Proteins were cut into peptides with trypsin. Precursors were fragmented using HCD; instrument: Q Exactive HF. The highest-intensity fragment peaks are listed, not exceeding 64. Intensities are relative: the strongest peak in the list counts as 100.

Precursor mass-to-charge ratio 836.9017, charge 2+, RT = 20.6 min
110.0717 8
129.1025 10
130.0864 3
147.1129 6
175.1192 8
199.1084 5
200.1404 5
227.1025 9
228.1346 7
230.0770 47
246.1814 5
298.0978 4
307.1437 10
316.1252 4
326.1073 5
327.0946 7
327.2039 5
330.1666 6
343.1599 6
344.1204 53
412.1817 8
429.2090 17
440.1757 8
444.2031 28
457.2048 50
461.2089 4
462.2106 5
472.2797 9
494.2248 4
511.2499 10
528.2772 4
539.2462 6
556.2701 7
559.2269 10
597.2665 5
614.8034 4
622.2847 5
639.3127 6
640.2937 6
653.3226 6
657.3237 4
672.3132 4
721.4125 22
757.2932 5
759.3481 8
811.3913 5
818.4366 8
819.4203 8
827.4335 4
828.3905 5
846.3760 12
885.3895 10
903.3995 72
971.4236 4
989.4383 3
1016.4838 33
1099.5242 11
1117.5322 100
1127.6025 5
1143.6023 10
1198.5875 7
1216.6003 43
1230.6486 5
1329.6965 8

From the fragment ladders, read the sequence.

Precursor m/z = 836.9017, charge = 2+, neutral mass = 1671.789 Da.

y series, read from the C-terminus, starting from water plus a proton (19.018):
y1 147.1129: +128.0951 = K
y2 307.1437: +160.0308 = C(+57.02)
y3 444.2031: +137.0594 = H
y4 559.2269: +115.0238 = D
y5 672.3132: +113.0863 = L/I
y6 759.3481: +87.0349 = S
y7 846.3760: +87.0279 = S
y8 903.3995: +57.0235 = G
y9 1016.4838: +113.0843 = L/I
y10 1117.5322: +101.0484 = T
y11 1216.6003: +99.0681 = V
Step from the final y ion to the whole peptide (MH+): 456.20 = a gap that this step does not resolve

Series: b; read from: N-terminus; start: a proton (1.007):
b2 230.0770: +229.0697 = a gap, perhaps D + N
b3 344.1204: +114.0434 = N
b4 457.2048: +113.0844 = L/I
b5 556.2701: +99.0653 = V
b6 657.3237: +101.0536 = T
b8 827.4335: +170.1098 = a gap, perhaps A + V, or G + L/I

Sequence with mass gaps: {229.0697}NLVTLGSSLDHC[Carbamidomethyl]K. Mass does not tell L from I, so L stands for either.

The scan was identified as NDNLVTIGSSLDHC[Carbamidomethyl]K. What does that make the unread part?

229.0697: ND, 229.070 by calculation
The peptide's calculated mass is 1671.789 Da.

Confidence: 0.99
Identified fragments: 110.0717 [immonium H], 129.1025 [y1-H2O], 130.0864 [y1-NH3], 147.1129 [y1], 200.1404 [int NL-CO], 228.1346 [int NL], 230.0770 [b2], 298.0978 [int HC[Carbamidomethyl]], 307.1437 [y2], 316.1252 [a3], 326.1073 [b3-H2O], 327.0946 [b3-NH3], 327.2039 [int NLV], 343.1599 [int DNL], 344.1204 [b3], 429.2090 [a4], 440.1757 [b4-NH3], 444.2031 [y3], 457.2048 [b4], 528.2772 [a5], 539.2462 [b5-NH3], 556.2701 [b5], 559.2269 [y4], 639.3127 [b6-H2O], 640.2937 [b6-NH3], 657.3237 [b6], 672.3132 [y5], 759.3481 [y6], 827.4335 [b8], 828.3905 [prec-NH3++], 846.3760 [y7], 885.3895 [y8-H2O], 903.3995 [y8], 1016.4838 [y9], 1099.5242 [y10-H2O], 1117.5322 [y10], 1198.5875 [y11-H2O], 1216.6003 [y11]